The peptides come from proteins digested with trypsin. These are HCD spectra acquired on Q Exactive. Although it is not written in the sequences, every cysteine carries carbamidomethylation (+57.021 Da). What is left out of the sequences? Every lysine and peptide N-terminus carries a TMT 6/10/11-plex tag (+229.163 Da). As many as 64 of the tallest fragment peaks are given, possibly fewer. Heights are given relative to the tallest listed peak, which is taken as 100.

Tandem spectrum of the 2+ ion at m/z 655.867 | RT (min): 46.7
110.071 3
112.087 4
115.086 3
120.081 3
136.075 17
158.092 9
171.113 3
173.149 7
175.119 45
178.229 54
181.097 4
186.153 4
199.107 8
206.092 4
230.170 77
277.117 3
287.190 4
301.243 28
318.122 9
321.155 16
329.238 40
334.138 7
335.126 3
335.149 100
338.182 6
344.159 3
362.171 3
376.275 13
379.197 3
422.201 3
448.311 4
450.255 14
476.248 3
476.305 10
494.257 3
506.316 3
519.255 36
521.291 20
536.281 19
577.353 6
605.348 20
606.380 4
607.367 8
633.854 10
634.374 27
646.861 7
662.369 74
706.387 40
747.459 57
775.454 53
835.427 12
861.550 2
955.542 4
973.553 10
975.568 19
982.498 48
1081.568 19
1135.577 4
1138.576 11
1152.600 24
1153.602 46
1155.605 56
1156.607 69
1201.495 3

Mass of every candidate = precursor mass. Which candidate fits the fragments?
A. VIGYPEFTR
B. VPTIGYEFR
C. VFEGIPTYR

VFEGIPTYR, candidate C. Matched b and y ion counts: 3 for A, 3 for B and 12 for C.

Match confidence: confident
Marked peaks: 175.12 = y1 | 338.18 = y2 | 536.28 = y4 | 706.39 = y6 | 835.43 = y7 | 982.50 = y8 | 329.24 = b1 | 476.31 = b2 | 605.35 = b3 | 662.37 = b4 | 775.45 = b5 | 973.55 = b7 | 158.09 = y1-NH3 | 321.16 = y2-NH3 | 422.20 = y3-NH3 | 519.26 = y4-NH3 | 955.54 = b7-H2O | 301.24 = a1 | 448.31 = a2 | 577.35 = a3 | 646.86 = precursor-H2O++ | 171.11 = internal GI | 181.10 = internal PT-H2O | 199.11 = internal PT | 277.12 = internal FE | 334.14 = internal FEG | 344.16 = internal PTY-H2O | 362.17 = internal PTY | 112.09 = imm. R-NH3 | 120.08 = imm. F | 136.08 = imm. Y | 230.17 = tag ion
Further peaks fit a co-eluting peptide: GYALLIDCR [z=2] - 335.15 = y2 | 450.26 = b2 | 521.29 = b3 | 634.37 = b4 | 747.46 = b5 | 975.57 = b7